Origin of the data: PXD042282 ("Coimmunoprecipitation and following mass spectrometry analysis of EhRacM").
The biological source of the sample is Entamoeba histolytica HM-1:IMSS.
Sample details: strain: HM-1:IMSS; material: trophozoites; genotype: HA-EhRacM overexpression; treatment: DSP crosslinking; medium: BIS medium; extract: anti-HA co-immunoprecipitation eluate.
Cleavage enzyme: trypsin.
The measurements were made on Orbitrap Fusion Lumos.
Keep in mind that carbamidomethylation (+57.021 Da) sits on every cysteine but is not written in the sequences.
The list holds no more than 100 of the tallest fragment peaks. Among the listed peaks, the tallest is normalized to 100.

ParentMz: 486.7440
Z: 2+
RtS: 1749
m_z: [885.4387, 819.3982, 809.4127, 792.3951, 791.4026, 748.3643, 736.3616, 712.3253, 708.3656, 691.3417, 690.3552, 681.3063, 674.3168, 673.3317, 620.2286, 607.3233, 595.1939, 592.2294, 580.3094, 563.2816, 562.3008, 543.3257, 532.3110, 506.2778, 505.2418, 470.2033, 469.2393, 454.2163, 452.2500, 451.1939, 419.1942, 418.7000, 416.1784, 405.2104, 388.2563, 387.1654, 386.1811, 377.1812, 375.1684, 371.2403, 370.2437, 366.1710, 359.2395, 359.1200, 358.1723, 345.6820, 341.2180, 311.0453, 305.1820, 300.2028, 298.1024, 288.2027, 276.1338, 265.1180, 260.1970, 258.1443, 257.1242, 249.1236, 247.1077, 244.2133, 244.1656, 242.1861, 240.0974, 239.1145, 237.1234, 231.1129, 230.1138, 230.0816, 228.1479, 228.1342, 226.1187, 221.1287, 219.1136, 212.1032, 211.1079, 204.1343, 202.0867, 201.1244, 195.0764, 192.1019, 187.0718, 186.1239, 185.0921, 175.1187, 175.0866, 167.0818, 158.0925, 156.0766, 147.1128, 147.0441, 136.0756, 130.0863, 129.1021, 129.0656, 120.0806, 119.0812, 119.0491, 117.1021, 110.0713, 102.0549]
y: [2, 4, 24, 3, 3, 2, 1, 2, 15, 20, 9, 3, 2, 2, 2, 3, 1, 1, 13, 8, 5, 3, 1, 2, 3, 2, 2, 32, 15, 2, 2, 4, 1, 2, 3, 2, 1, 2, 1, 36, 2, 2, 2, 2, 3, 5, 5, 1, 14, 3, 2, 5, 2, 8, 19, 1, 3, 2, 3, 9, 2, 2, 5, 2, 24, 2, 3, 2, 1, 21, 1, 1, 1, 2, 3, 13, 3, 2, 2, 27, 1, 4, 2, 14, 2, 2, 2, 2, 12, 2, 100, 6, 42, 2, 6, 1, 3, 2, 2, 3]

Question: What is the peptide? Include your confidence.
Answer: {"YTQQFTGK": "99%"}

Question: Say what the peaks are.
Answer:
147.1128  y_1
204.1343  y_2
305.1820  y_3
452.2500  y_4
580.3094  y_5
708.3656  y_6
809.4127  y_7
405.2104  y_7(2+)
265.1180  b_2
129.1021  y_1-H2O
130.0863  y_1-NH3
186.1239  y_2-H2O
562.3008  y_5-H2O
563.2816  y_5-NH3
690.3552  y_6-H2O
691.3417  y_6-NH3
345.6820  y_6-H2O(2+)
791.4026  y_7-H2O
792.3951  y_7-NH3
247.1077  b_2-H2O
375.1684  b_3-H2O
237.1234  a_2
212.1032  int. TQ-H2O
221.1287  int. FT-CO
230.1138  int. TQ
231.1129  int. FT-H2O
249.1236  int. FT
257.1242  int. QQ
276.1338  int. QF
358.1723  int. TQQ
377.1812  int. QFT
505.2418  int. TQQF
120.0806  immonium F
136.0756  immonium Y

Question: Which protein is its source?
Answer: Rap-GAP domain-containing protein (EHI_138990, B1N3Q0), residues 21 to 28.

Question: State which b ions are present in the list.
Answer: b2.

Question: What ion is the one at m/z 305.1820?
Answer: The peak at m/z 305.1820 is assigned to y_3, which represents the last 3 residues (TGK), charge 1+.

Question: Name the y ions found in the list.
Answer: y1, y2, y3, y4, y5, y6 and y7.